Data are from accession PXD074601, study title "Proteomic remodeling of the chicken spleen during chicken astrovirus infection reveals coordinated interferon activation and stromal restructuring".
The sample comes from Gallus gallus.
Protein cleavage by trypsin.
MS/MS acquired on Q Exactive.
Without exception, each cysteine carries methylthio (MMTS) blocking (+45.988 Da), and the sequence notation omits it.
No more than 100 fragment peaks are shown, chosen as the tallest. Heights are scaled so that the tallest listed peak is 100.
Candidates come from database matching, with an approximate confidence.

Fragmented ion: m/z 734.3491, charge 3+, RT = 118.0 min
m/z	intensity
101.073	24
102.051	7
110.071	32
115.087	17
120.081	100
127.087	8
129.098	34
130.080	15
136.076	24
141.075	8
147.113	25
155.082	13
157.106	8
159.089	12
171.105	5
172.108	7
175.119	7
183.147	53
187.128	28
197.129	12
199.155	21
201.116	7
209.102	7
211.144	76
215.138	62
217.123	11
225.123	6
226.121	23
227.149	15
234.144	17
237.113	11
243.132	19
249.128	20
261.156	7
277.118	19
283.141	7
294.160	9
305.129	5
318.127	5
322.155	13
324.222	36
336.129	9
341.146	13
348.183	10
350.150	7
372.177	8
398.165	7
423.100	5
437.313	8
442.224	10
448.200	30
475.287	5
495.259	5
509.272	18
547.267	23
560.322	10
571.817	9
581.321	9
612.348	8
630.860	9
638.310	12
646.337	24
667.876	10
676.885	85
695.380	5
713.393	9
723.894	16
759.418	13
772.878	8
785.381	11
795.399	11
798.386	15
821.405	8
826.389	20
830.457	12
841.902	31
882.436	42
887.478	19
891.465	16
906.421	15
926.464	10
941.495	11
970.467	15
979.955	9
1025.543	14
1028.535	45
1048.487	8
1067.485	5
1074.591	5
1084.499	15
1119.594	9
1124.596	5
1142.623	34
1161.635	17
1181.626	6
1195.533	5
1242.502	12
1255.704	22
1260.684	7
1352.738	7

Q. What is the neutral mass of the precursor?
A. By the relation M = (m/z − 1.00728) × 3, M is 2200.025 Da.

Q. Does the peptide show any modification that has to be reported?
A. None.

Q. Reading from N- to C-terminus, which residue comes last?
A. Lysine (K)

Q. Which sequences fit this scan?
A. ELFESCGEVSQVRPVFSNK (confidence 0.99)

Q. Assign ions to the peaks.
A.
  120.081 imm F
  147.113 y1
  215.138 a2
  225.123 b2-H2O
  243.132 b2
  261.156 y2
  348.183 y3
  423.100 internal-ESCG
  495.259 y4
  581.321 y10++
  630.860 y11++
  695.380 y12++
  723.894 y13++
  798.386 y14++
  830.457 y7-NH3
  841.902 y15++
  906.421 y16++
  979.955 y17++
  1074.591 y9
  1161.635 y10
  1260.684 y11
Further peaks fit a co-eluting peptide: IPLLSDLTHQISK [z=2] - b2 211.144, y2 234.144, b4 437.313, y4 475.287, y5 612.348, y6 713.393, y9 1028.535